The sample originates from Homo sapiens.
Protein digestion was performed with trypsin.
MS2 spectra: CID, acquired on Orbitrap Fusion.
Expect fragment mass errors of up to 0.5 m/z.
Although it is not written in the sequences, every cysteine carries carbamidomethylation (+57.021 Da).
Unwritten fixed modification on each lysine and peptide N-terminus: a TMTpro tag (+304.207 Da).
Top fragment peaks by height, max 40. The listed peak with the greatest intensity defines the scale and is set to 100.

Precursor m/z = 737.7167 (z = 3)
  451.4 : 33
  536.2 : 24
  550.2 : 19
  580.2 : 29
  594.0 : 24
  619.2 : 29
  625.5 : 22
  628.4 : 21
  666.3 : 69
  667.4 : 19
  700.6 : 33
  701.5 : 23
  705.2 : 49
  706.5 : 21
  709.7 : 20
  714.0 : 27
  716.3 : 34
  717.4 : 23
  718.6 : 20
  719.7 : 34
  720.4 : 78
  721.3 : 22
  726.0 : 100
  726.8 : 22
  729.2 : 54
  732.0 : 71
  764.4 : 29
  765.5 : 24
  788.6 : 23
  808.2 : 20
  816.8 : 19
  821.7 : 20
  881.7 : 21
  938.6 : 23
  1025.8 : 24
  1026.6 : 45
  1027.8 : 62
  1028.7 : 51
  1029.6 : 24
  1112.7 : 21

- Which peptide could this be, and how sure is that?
  QHAFSSHSSGSQSQK (99%)

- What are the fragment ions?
  y1 451.4; b8++ or y14+++ 594.0; y9++ 625.5; b9-H2O++ 628.4; b10++ or y3 666.3; b11-H2O++ 700.6; b11++ 709.7; precursor-H2O+++ 732.0; b4 788.6; b13-H2O++ 808.2; y13++ 821.7; y5 881.7; y6 938.6; y7 1025.8; y8 1112.7